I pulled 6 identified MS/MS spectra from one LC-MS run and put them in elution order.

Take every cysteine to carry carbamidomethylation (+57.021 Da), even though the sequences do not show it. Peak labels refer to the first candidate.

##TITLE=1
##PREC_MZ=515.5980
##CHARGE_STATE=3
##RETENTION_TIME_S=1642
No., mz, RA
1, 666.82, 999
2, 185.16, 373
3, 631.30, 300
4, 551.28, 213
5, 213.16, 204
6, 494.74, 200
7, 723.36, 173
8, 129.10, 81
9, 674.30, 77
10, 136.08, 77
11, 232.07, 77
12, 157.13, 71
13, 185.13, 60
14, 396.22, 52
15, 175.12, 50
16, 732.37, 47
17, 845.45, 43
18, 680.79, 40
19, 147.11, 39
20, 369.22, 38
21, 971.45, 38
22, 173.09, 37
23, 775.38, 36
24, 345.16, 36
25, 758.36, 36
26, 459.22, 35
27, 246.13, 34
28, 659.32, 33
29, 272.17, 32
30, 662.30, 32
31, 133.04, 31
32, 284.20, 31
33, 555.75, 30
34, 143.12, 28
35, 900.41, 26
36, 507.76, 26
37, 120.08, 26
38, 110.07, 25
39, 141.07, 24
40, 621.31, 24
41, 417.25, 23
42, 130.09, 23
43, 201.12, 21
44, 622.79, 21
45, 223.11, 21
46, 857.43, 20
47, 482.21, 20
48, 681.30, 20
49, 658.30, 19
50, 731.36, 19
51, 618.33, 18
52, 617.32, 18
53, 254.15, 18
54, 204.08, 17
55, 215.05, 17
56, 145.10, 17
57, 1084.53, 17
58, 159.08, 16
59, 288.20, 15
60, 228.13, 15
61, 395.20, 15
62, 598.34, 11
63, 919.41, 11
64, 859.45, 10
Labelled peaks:
y12^2	666.82
a2	185.16
y11^2	631.30
y10^2	551.28
b2	213.16
y9^2	494.74
y13^2	723.36
y6	674.30
internal AC	232.07
internal LA-CO	157.13
internal LA	185.13
y1	175.12
y9-NH3	971.45
internal LAC	345.16
y8^2	459.22
imm(C(cam))	133.04
b3	284.20
y8-NH3	900.41
internal AS-H2O	141.07
y11-NH3^2	622.79
y12-NH3^2	658.30
internal AC-CO	204.08
y10-NH3	1084.53
internal AS	159.08
Proposed sequence: VLACIASRPGQCGR
Reliability: almost certain

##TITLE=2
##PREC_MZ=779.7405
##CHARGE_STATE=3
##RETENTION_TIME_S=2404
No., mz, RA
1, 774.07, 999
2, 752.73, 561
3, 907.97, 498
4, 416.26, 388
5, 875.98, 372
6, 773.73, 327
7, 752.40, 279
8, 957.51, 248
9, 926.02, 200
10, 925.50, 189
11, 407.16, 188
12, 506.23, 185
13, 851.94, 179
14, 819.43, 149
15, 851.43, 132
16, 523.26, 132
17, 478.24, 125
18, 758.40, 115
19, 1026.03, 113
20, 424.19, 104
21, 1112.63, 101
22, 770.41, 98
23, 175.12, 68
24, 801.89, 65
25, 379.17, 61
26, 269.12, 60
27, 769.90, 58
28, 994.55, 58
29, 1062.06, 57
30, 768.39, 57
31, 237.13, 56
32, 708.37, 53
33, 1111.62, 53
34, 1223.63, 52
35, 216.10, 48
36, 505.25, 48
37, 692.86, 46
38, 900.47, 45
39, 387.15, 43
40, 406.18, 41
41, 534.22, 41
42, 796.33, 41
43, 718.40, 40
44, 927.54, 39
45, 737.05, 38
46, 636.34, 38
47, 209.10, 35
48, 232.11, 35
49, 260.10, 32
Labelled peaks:
parent-NH3^3	774.07
y17^2	907.97
y4	416.26
y17-CH4SO^2	875.98
parent-H2O^3	773.73
y18^2	957.51
y18-CH4SO^2	925.50
b4-NH3	407.16
b5-NH3	506.23
y16^2+i	851.94
y16-CH4SO^2	819.43
y16^2	851.43
b5	523.26
parent-CH4SO^3	758.40
y19^2	1026.03
b4	424.19
y1	175.12
y15^2	801.89
b3-H2O	269.12
y15-CH4SO^2	769.90
internal HV	237.13
b2	216.10
b5-H2O	505.25
y13^2	692.86
b4-H2O	406.18
y21^3	737.05
b6	636.34
internal AH	209.10
Proposed sequence: QSAHVIVM(+15.99)AATNRPNSIDGALR
Reliability: highly likely

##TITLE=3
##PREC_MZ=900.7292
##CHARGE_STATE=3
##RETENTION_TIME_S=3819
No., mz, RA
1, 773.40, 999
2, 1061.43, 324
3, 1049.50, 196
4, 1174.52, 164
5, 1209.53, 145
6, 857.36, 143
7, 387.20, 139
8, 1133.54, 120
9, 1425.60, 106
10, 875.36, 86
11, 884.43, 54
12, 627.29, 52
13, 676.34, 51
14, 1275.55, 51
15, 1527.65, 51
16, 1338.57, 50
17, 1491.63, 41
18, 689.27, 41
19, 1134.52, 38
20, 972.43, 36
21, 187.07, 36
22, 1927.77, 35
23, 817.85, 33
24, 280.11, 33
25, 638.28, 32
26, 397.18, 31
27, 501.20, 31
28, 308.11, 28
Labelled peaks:
y7	773.40
b10	1061.43
y9	1049.50
b11	1174.52
y10	1209.53
b8-H2O	857.36
y7^2	387.20
y12	1425.60
b8	875.36
y8-H2O	884.43
y6	676.34
b12	1275.55
y11	1338.57
b14	1491.63
b6	689.27
internal EG	187.07
b17	1927.77
b12^2	638.28
internal PGNQ	397.18
b4	501.20
internal CF	308.11
Proposed sequence: AYHEGMSVGEITSECFEPGNQMVK
Reliability: highly likely

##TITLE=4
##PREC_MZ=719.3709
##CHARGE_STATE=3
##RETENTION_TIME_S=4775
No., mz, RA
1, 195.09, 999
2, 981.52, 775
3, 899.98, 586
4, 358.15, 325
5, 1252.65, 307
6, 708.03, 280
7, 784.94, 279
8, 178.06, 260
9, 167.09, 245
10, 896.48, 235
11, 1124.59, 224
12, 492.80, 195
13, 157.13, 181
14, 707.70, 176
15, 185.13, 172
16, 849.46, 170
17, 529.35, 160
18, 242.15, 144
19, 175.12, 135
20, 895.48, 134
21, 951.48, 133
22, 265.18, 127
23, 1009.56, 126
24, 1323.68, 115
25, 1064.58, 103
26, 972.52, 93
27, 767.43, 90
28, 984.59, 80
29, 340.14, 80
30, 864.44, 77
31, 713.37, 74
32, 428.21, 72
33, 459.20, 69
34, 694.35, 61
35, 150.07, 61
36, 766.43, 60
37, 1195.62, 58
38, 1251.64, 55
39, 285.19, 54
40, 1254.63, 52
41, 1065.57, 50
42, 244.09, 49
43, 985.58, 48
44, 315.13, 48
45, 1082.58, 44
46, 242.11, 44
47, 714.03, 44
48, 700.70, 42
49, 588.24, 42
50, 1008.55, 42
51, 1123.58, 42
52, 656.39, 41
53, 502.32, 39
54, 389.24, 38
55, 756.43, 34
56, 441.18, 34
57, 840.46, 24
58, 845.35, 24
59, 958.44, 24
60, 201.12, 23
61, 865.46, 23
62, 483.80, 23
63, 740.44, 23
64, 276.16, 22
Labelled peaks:
b2	195.09
y17^2	981.52
y16^2	899.98
b3	358.15
y14^2	784.94
a2	167.09
y8^2	492.80
y15^2	849.46
y4	529.35
y1	175.12
y4^2	265.18
y17-H2O^2	972.52
y8	984.59
b3-H2O	340.14
parent-H2O^3	713.37
b4	459.20
internal DQ	244.09
y9-NH3	1082.58
b5	588.24
y11^2	656.39
y13^2	756.43
b4-H2O	441.18
y15-H2O^2	840.46
b8	845.35
y8-H2O^2	483.80
y6-NH3	740.44
Proposed sequence: GHYTEGAEIVDQVLDVVRR
Reliability: highly likely
Probable co-eluting peptide: LAGADIETYLLEK, 2+, precursor 718.39. Ions: b2 185.13, b3 242.15, y2 276.16, y3 389.24, b5 428.21, y4 502.32, y6 766.43, y7 895.48, y8 1008.55, y9 1123.58, y11 1251.64

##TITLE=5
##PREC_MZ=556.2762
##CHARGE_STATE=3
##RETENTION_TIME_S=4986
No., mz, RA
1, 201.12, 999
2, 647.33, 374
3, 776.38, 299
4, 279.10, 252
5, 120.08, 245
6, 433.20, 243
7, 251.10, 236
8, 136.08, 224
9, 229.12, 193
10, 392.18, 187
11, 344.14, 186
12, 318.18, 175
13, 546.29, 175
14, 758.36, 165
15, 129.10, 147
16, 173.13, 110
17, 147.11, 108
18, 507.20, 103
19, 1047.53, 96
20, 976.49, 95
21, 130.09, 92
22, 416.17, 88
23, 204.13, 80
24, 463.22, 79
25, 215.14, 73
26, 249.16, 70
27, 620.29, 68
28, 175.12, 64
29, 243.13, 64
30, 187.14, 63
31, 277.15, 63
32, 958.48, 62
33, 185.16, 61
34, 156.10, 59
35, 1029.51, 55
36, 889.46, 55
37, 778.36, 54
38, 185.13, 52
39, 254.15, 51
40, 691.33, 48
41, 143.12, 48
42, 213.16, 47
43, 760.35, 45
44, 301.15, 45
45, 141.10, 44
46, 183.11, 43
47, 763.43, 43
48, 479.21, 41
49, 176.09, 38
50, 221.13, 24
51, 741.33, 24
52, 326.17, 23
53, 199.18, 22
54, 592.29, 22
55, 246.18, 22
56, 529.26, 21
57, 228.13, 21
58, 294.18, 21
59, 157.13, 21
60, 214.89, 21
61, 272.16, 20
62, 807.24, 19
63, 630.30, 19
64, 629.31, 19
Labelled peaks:
a2	201.12
y6	647.33
y7	776.38
internal DY	279.10
y4	433.20
internal DY-CO	251.10
imm(Y)	136.08
b2	229.12
internal IDY	392.18
b3	344.14
y3	318.18
y5	546.29
y7-H2O	758.36
y1-H2O	129.10
y1	147.11
b4	507.20
y10	1047.53
y9	976.49
y1-NH3	130.09
y4-NH3	416.17
y2	204.13
internal DYLA	463.22
internal TL	215.14
internal YL-CO	249.16
b5	620.29
internal IE	243.13
internal TL-CO	187.14
internal YL	277.15
y9-H2O	958.48
y10-H2O	1029.51
y8	889.46
b7	778.36
internal LA	185.13
internal LAS-H2O	254.15
b6	691.33
b7-H2O	760.35
y3-NH3	301.15
a4	479.21
y5-NH3	529.26
internal LA-CO	157.13
internal LAS	272.16
y6-NH3	630.30
Proposed sequence: DIDYLASIETLDNGK
Reliability: almost certain

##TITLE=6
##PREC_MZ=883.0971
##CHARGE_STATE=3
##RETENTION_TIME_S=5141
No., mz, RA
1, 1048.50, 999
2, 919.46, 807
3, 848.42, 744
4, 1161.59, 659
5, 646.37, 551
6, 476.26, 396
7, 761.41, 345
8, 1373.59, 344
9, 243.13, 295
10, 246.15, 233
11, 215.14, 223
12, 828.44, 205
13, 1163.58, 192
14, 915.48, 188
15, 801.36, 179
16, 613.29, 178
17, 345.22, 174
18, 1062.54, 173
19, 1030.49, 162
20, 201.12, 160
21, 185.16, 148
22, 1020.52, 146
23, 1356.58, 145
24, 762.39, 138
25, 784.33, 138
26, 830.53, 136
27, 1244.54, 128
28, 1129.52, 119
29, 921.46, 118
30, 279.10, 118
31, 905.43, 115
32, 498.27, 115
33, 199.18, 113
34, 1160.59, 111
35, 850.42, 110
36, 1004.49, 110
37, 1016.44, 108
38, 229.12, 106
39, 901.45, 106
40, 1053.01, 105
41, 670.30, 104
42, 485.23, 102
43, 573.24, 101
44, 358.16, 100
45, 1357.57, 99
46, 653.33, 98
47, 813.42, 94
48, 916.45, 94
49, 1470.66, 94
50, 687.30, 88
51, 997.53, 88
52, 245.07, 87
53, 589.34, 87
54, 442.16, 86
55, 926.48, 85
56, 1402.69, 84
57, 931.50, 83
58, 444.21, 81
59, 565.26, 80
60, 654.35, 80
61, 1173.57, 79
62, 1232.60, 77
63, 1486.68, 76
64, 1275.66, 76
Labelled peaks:
y10	1048.50
y9	919.46
y8	848.42
y11	1161.59
y6	646.37
y4	476.26
b12	1373.59
b2	243.13
y2	246.15
a2	215.14
b7	801.36
b5	613.29
y3	345.22
y10-H2O	1030.49
internal LD-CO	201.12
b12-NH3	1356.58
b7-NH3	784.33
b11	1244.54
b10	1129.52
b9	1016.44
internal LD	229.12
y9-H2O	901.45
b6	670.30
b4	485.23
internal LDE	358.16
internal DE	245.07
y5	589.34
internal TNLD	444.21
b13	1486.68
Proposed sequence: IENQQGMTNLDEIIEASDGIMVAR
Reliability: almost certain

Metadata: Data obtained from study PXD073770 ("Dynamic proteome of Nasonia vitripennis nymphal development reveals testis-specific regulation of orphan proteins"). The sample originates from Nasonia vitripennis. The enzyme used for digestion was trypsin. The instrument used was Q Exactive HF.